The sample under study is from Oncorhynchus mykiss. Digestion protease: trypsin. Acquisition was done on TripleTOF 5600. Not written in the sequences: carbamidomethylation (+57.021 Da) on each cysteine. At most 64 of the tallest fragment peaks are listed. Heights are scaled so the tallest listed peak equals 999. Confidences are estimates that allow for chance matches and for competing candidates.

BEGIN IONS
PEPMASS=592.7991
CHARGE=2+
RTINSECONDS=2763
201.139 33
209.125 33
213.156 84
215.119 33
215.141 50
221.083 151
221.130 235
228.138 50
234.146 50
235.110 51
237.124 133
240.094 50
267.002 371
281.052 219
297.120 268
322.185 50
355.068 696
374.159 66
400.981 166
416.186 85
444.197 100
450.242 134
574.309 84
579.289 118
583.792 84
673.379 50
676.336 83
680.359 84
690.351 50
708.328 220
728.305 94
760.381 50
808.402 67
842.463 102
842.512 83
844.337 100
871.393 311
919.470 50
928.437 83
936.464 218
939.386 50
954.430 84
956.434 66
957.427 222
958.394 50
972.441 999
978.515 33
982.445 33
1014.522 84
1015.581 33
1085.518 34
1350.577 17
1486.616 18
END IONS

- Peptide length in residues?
  9 residues in total.

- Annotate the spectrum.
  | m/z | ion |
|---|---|
| 450.24 | y(3) +FQR |
| 579.29 | y(4) +E |
| 708.33 | y(5) +E |
| 871.39 | y(6) +Y |
| 972.44 | y(7) +T |
| 1085.52 | y(8) +I |
| 213.16 | b(2) +VI |
| 954.43 | y(7)-H2O |
| 583.79 | p-H2O^2+ |

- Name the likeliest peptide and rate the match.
  VITYEEFQR
Certainty: high
Next best: nothing close

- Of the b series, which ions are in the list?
  b2.

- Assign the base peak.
  Identity of m/z 972.441: y(7) - the last 7 residues (TYEEFQR), charge 1+.